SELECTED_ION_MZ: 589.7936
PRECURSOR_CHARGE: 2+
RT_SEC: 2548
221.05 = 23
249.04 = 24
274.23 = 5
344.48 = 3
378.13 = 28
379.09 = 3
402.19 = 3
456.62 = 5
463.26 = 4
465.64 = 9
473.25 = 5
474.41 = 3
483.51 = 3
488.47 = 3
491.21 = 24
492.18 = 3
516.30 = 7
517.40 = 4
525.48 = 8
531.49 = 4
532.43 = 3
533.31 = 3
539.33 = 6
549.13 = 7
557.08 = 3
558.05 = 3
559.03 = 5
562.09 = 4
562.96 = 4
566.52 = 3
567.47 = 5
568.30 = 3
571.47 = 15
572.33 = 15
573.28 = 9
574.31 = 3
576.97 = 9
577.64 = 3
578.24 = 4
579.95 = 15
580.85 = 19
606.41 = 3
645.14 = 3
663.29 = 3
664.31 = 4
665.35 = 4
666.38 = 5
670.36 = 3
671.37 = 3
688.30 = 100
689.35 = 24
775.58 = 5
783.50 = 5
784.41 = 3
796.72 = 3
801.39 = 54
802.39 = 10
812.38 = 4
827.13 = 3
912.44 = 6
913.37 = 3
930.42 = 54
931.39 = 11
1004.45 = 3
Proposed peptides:
#1 TFELN[Deamidated]GNQVR [95%]
Molecular formula: C50H79N15O18
Monoisotopic mass: 1177.5728 Da
Precursor mass error: -0.1 ppm
Bond coverage: 8 of 9
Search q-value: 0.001
Observed mass: 1177.573 Da
Identified fragments:
m/z 221.05: a2
m/z 249.04: b2
m/z 274.23: y2
m/z 378.13: b3
m/z 379.09: b3+i
m/z 402.19: y3
m/z 463.26: a4
m/z 465.64: y8²⁺
m/z 473.25: b4-H2O
m/z 491.21: b4
m/z 492.18: b4+i
m/z 516.30: y4
m/z 573.28: y5
m/z 574.31: y5+i
m/z 578.24: a5
m/z 580.85: parent-H2O²⁺
m/z 663.29: b6
m/z 688.30: y6
m/z 689.35: y6+i
m/z 801.39: y7
m/z 802.39: y7+i
m/z 912.44: y8-H2O
m/z 930.42: y8
m/z 931.39: y8+i
m/z 1004.45: b9

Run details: Digest: trypsin. Measured on LTQ Orbitrap Velos (CID). Fragment masses are of low resolution, good to about 0.5 m/z.